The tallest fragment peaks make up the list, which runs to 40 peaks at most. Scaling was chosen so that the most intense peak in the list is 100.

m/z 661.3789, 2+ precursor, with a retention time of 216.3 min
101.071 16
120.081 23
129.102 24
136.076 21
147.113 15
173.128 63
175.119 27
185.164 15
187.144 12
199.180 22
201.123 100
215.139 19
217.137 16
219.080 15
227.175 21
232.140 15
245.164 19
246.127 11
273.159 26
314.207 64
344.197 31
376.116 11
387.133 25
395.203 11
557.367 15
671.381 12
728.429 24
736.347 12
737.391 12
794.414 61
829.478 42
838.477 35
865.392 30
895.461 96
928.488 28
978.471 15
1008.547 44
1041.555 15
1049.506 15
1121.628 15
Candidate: SLLLTGTQLYGR (prob. 0.99)
Modifications: none
Molecular formula: C59H100N16O18
Calculated monoisotopic mass: 1320.7402 Da
Precursor mass error: +2.3 ppm
Share of listed intensity explained: 57%
Protein match: Integrin alpha-IIb (ITGA2B, P08514)
Organism: Homo sapiens
Measured neutral mass: 1320.743 Da
Order not fixed by the main ion series: S1-L2, T7-L9
Annotation: 175.12: y1, 232.14: y2, 395.20: y3, 737.39: y6, 794.41: y7, 895.46: y8, 1008.55: y9, 1121.63: y10, 201.12: b2, 314.21: b3, 173.13: a2, 187.14: internal LT-CO, 199.18: internal LL-CO, 215.14: internal LT, 227.18: internal LL, 101.07: Imm-Q, 136.08: Imm-Y

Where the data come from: Sample from Homo sapiens. Recorded for this sample: material: peripheral blood mononuclear cell nuclear extract; treatment: none (nuclear proteome); extract: nuclear extract, FASP digest; method: label-free, SAX fractionation; fraction: SAX pH 11. The spectra were recorded with HCD fragmentation.